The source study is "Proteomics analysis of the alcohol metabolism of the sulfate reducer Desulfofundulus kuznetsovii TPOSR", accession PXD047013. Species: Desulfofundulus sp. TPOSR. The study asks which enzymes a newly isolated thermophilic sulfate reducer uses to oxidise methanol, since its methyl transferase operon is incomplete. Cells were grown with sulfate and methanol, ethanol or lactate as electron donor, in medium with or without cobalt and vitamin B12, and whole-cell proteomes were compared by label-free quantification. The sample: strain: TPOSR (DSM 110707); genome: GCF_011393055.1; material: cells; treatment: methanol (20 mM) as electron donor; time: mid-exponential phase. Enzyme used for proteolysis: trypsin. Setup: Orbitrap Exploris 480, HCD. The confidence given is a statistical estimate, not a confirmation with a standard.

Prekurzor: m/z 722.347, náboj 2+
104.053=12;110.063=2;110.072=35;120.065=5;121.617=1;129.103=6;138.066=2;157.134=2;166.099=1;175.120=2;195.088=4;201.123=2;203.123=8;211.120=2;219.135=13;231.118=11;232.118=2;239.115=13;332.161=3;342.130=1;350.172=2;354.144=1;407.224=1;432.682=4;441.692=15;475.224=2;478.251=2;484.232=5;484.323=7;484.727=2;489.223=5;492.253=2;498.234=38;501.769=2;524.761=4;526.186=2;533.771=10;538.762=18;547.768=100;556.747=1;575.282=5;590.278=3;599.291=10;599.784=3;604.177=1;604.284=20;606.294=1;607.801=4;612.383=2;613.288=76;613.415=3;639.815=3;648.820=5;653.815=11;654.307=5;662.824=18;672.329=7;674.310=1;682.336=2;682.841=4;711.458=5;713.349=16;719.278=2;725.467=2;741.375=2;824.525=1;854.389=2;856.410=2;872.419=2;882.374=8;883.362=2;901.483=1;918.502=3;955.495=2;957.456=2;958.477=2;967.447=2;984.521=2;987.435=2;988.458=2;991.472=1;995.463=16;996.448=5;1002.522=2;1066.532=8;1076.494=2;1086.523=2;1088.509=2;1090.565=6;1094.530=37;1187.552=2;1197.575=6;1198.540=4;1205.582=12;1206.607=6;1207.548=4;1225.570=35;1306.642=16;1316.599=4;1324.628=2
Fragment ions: [(120.065, "y1+ +T"), (219.135, "y2+ +V"), (350.172, "y3+ +M"), (918.502, "y8+"), (1090.565, "y10+ +GD"), (1205.582, "y11+ +D"), (1306.642, "y12+ +T"), (653.815, "y12++"), (239.115, "b2+ +HT"), (354.144, "b3+ +D"), (526.186, "b5+ +GD"), (882.374, "b8+ +RAE"), (441.692, "b8++"), (995.463, "b9+ +I"), (498.234, "b9++"), (1094.530, "b10+ +V"), (547.768, "b10++"), (1225.570, "b11+ +M"), (613.288, "b11++"), (1324.628, "b12+ +V"), (662.824, "b12++"), (201.123, "y2-H2O+"), (332.161, "y3-H2O+"), (901.483, "y8-NH3+"), (432.682, "b8-H2O++"), (489.223, "b9-H2O++"), (538.762, "b10-H2O++"), (1207.548, "b11-H2O+"), (604.284, "b11-H2O++"), (654.307, "b12-NH3++"), (211.120, "a2+"), (1066.532, "a10+"), (1197.575, "a11+"), (713.349, "prec-H2O++"), (203.123, "int VM-CO"), (231.118, "int VM"), (104.053, "M immonium"), (110.072, "H immonium")]
Top candidate: HTDGDRAEIVMVT - 90%
Modifications: none
Matched intensity: 77%
Bond coverage: 9 of 12
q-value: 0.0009
Peptide ends: one end was not made by the enzyme
Residues whose order the peaks leave open: G4-D5, R6-E8